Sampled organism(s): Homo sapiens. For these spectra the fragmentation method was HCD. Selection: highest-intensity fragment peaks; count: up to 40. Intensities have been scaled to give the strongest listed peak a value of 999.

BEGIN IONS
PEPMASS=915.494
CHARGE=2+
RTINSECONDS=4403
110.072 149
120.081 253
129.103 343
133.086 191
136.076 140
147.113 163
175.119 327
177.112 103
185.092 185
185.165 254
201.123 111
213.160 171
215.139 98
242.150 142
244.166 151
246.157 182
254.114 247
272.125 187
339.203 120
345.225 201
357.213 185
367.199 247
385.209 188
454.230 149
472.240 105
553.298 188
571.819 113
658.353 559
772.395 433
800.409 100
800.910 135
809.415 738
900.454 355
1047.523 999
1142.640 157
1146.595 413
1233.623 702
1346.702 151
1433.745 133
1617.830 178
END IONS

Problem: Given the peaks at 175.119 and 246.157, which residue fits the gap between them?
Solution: A residue mass of 71.037, that of alanine (A), matches the observed gap of 71.038.

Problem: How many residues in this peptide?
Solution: Its length is 17 residues.

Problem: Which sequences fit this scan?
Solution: VLPSSLSVFQNPTDVAR
Estimated probability: 99%

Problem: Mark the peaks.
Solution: 1047.52 -> y9, 809.42 -> y15 2+, 1233.62 -> y11, 658.35 -> y6, 772.40 -> y7, 1146.60 -> y10, 900.45 -> y8, 175.12 -> y1, 185.17 -> a2, 120.08 -> imm. F, 254.11 -> internal-PSS-H2O, 345.23 -> y3, 385.21 -> internal-LPSS, 272.13 -> internal-PSS, 185.09 -> internal-PS, 246.16 -> y2, 1617.83 -> y15, 213.16 -> b2, 1346.70 -> y12, 800.91 -> y15-NH3 2+, 1433.75 -> y13, 201.12 -> internal-SL, 472.24 -> internal-PSSLS, 800.41 -> y15-H2O 2+

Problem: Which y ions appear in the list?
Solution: y1, y2, y3, y6, y7, y8, y9, y10, y11, y12, y13 and y15.

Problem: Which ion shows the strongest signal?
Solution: The m/z 1047.523 peak is y9, meaning the last 9 residues (FQNPTDVAR), charge 1+.